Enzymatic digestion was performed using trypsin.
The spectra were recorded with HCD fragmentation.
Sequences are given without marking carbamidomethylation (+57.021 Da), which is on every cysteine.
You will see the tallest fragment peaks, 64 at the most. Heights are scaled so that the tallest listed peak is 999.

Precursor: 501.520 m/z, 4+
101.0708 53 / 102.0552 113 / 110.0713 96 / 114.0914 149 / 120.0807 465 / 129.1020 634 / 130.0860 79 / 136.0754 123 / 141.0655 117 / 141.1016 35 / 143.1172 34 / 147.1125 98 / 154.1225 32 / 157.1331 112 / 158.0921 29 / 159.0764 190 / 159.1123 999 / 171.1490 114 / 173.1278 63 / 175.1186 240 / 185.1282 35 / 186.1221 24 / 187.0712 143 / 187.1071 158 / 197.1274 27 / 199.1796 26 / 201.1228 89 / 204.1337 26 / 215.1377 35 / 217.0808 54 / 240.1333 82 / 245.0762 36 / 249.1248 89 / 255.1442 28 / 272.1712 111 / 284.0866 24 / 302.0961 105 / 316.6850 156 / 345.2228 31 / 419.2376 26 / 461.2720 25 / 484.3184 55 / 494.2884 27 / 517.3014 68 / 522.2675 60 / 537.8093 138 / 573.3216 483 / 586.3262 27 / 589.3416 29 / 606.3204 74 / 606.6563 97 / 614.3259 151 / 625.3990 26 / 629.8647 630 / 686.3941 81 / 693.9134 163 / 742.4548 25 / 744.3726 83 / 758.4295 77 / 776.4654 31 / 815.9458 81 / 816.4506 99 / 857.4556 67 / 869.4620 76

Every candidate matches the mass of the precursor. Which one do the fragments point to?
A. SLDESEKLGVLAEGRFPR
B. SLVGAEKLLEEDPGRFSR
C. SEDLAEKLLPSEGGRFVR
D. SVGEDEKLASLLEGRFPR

SVGEDEKLASLLEGRFPR, candidate D.

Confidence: confident, 99%
Explained peaks:
- y1+ +R, 175.1186
- y2+ +P, 272.1712
- y3+ +F, 419.2376
- y5++ +GR, 316.6850
- y8++ +LLE, 494.2884
- y9++ +S, 537.8093
- y10++ +A, 573.3216
- y11++ +L, 629.8647
- y12++ +K, 693.9134
- y13++ +E, 758.4295
- y14++ +D, 815.9458
- y16+++ +GE, 606.3204
- b2+ +SV, 187.1071
- y1-NH3+, 158.0921
- y2-NH3+, 255.1442
- y6-NH3+, 744.3726
- y7-NH3+, 857.4556
- a2+, 159.1123
- int(AS-H2O), 141.0655
- int(LA-CO), 157.1331
- int(AS), 159.0764
- int(SL-CO), 173.1278
- int(LA), 185.1282
- int(GE), 187.0712
- int(SL), 201.1228
- int(ED-CO), 217.0808
- int(ED), 245.0762
- int(GED-H2O), 284.0866
- int(GED), 302.0961
- immonium E, 102.0552
- immonium F, 120.0807
- y16+++ iso1, 606.6563
- y14++ iso1, 816.4506